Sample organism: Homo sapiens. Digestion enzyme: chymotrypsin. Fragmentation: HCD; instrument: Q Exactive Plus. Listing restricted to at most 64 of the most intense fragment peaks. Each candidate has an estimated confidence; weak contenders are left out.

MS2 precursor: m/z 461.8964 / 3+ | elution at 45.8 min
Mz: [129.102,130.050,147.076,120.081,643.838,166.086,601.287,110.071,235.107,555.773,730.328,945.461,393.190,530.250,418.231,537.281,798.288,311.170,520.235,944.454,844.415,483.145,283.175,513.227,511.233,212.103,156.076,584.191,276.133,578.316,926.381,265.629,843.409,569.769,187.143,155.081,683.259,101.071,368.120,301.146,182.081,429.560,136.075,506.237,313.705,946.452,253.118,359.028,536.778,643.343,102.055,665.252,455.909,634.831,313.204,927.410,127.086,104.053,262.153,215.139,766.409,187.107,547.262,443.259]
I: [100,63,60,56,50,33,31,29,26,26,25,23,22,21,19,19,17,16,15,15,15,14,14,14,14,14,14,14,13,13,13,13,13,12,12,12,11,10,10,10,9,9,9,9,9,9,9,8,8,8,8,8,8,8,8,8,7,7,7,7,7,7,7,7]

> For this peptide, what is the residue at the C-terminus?
Q (glutamine).

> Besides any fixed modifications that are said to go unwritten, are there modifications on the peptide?
No, nothing to report.

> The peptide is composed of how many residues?
12 residues in total.

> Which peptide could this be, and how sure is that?
DDHDTVDKIVVQ
Reliability: 99%
Other candidates: -

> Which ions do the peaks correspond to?
  147.076 y(1)
  634.831 y(11)++
  368.120 b(3)
  483.145 b(4)
  584.191 b(5)
  683.259 b(6)
  798.288 b(7)
  926.381 b(8)
  520.235 b(9)++
  569.769 b(10)++
  130.050 y(1)-NH3
  665.252 b(6)-H2O
  511.233 b(9)-H2O++
  101.071 immonium Q
  110.071 immonium H

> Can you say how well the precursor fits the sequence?
Computed m/z 461.8965, giving -0.3 ppm error.

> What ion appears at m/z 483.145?
The ion at m/z 483.145 is b(4), corresponding to the first 4 residues (DDHD), charge 1+.